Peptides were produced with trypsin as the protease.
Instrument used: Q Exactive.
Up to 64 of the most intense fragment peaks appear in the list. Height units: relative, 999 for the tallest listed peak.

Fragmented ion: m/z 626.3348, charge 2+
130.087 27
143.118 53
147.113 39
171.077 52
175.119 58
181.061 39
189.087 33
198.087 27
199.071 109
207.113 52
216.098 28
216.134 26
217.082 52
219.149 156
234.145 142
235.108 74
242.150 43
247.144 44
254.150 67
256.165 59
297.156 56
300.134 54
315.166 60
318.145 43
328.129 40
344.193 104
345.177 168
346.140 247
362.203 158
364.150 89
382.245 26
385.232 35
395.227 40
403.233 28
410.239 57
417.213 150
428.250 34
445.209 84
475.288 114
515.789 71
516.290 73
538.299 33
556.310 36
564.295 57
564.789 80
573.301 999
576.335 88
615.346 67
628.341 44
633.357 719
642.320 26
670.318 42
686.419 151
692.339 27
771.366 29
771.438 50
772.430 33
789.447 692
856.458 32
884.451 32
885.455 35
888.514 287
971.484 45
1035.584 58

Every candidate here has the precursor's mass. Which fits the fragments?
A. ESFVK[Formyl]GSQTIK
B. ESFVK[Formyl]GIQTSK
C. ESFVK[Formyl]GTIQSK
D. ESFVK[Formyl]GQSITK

Answer: C

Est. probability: 90%
Fragment assignments: 633.36: y6, 789.45: y7, 888.51: y8, 346.14: b3-H2O, 345.18: y3-NH3, 362.20: y3, 219.15: FV-CO internal, 234.15: y2, 475.29: y4, 199.07: b2-H2O, 344.19: y3-H2O, 364.15: b3, 576.34: y5, 445.21: b4-H2O, 235.11: SF internal, 615.35: y6-H2O, 315.17: K[Formyl]GT internal, 256.17: VK[Formyl] internal, 1035.58: y9, 297.16: K[Formyl]GT-H2O internal, 217.08: b2, 207.11: SF-CO internal, 771.44: y7-H2O, 247.14: FV internal, 242.15: IQ internal, 395.23: y7 2+, 147.11: y1, 428.25: K[Formyl]GTI internal, 189.09: a2, 216.10: QS internal, 403.23: FVK[Formyl] internal, 130.09: y1-NH3, 198.09: QS-H2O internal, 216.13: y2-H2O